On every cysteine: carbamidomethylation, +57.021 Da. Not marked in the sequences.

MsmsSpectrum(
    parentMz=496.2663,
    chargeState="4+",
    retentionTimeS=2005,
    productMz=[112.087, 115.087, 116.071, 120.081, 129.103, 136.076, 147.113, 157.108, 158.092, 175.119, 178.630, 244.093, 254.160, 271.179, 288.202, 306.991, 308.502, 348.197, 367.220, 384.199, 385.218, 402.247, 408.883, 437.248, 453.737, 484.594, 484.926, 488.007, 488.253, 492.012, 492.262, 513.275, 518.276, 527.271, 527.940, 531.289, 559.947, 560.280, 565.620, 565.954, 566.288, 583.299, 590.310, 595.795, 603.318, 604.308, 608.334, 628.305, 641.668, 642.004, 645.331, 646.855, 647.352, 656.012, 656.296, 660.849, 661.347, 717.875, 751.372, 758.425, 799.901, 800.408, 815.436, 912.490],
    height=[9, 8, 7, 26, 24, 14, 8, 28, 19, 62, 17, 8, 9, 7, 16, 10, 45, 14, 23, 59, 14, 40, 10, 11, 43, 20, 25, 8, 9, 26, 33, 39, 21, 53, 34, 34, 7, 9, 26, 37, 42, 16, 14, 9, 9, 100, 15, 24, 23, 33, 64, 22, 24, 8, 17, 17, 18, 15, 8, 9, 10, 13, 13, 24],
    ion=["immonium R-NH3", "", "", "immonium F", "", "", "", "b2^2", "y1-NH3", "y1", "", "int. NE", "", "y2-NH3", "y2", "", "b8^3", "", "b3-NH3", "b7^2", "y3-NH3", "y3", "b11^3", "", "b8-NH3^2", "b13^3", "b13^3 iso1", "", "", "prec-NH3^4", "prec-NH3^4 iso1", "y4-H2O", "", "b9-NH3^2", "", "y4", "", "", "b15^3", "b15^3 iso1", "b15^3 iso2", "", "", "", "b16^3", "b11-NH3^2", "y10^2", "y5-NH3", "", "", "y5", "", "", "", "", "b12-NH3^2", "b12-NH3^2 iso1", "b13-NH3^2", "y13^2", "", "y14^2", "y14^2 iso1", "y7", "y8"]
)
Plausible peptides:
1. RRAPGNDRFPGLNENLR - 0.99
PTMs: none
Calculated mass: 1981.0354 Da
Precursor error: +0.3 ppm
Matched intensity: 74%
Species: Homo sapiens

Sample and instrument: The sample comes from Homo sapiens. The proteins were cleaved with trypsin. Fragmentation was done with HCD.